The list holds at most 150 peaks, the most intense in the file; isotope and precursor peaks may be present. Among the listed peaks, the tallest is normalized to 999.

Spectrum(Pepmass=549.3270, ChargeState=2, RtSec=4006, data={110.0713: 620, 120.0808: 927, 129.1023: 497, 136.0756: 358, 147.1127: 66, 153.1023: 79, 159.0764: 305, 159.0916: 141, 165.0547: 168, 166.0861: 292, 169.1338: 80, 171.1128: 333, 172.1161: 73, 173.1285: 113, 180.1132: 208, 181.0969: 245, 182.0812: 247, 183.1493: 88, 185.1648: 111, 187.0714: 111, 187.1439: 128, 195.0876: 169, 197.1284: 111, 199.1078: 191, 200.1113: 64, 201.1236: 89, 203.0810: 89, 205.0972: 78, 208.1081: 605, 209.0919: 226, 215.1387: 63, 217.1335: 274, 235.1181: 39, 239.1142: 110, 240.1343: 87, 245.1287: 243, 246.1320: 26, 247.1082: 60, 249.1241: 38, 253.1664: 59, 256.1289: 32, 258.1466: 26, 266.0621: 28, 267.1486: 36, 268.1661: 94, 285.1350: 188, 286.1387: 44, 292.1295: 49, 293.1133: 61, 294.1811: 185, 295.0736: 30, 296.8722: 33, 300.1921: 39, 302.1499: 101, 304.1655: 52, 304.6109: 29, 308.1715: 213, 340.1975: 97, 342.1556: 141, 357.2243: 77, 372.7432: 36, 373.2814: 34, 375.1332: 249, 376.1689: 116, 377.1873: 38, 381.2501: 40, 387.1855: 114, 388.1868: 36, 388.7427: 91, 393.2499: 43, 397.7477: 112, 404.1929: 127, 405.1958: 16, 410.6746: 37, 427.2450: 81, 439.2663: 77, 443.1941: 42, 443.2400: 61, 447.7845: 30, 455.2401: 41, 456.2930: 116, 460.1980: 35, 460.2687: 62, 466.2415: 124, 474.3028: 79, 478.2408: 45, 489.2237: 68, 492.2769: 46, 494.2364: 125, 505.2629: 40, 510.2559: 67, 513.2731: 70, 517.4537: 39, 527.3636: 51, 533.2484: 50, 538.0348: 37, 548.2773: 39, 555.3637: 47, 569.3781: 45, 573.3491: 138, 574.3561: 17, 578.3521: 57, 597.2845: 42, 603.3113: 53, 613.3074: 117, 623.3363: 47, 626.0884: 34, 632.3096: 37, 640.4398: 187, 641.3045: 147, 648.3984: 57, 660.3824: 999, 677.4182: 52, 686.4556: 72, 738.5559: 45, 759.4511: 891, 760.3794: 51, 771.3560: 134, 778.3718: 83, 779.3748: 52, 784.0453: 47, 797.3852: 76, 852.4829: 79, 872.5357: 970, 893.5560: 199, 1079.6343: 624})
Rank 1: QPIVSIRVW - near certain, 99%
Molecular formula: C52H84N14O12
Calculated monoisotopic mass: 1096.6393 Da
Precursor mass error: +0.1 ppm
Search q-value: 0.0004
Protein: Amyloid beta precursor protein binding family B member 2 (APBB2, Q92870)
Residues: 493-501
Species: Homo sapiens
Measured neutral mass: 1096.639 Da
Order taken from the database: Q1-P2
What each peak is: 159.0916 (W immonium), 205.0972 (y_1), 208.1081 (b_2-H2O), 209.0919 (b_2-NH3), 300.1921 (int. IVS), 304.1655 (y_2), 357.2243 (int. SIR), 388.7427 (b_7-H2O(2+)), 397.7477 (b_7(2+)), 443.2400 (y_3-NH3), 456.2930 (int. VSIR), 460.2687 (y_3), 573.3491 (y_4), 574.3561 (y_4 iso1), 660.3824 (y_5), 759.4511 (y_6), 872.5357 (y_7), 893.5560 (b_8)

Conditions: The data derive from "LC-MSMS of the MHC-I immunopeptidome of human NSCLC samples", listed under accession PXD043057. Derived from Homo sapiens. Conditions of this sample: material: lung tumor tissue; clinical group: non-small cell lung carcinoma; extract: MHC class I immunoprecipitation (W6/32), eluted peptides. Protease digestion: not performed. The peptides were measured on orbitrap.